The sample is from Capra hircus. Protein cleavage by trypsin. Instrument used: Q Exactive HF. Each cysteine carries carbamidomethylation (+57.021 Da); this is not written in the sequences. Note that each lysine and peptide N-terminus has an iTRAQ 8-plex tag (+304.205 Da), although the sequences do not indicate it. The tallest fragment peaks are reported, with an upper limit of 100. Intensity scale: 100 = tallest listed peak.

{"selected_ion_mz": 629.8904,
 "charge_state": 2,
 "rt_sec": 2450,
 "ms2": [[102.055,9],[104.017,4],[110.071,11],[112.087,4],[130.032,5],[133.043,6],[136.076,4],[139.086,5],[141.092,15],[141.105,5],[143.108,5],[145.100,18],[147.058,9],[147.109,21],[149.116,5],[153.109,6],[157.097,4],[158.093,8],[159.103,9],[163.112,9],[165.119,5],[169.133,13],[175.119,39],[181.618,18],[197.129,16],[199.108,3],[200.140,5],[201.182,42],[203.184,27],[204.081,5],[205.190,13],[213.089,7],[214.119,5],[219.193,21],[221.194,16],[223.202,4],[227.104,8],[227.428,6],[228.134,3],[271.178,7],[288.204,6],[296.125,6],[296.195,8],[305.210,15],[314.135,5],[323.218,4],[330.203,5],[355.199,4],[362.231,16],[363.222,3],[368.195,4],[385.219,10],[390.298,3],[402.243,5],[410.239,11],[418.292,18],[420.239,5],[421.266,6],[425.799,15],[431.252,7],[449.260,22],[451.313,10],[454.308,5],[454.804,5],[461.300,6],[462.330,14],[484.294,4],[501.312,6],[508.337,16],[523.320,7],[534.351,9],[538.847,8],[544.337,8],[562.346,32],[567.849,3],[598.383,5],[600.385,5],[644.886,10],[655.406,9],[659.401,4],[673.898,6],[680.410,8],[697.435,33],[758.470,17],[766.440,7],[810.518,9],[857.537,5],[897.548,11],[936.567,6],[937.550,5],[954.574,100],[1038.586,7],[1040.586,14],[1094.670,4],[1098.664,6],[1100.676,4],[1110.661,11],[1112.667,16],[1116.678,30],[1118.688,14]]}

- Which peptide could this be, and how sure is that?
  * GSLPVVNLR: 0.99

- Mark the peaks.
  y1 = 175.12 | y6 = 697.44 | b3 = 562.35 | b2 = 449.26 | b5 = 758.47 | b1 = 362.23 | cleaved tag = 305.21 | y8 = 897.55 | internal PVVN = 410.24 | y3-NH3 = 385.22 | a3 = 534.35 | y7 = 810.52 | y6-NH3 = 680.41 | b3-H2O = 544.34 | y1-NH3 = 158.09 | internal PVV = 296.20 | b2-H2O = 431.25 | y2-NH3 = 271.18 | internal PVVNL = 523.32 | y2 = 288.20 | y4 = 501.31 | a2 = 421.27 | y3 = 402.24 | y5 = 600.39 | b6 = 857.54 | immonium R-NH3 = 112.09 | b4 = 659.40 | y4-NH3 = 484.29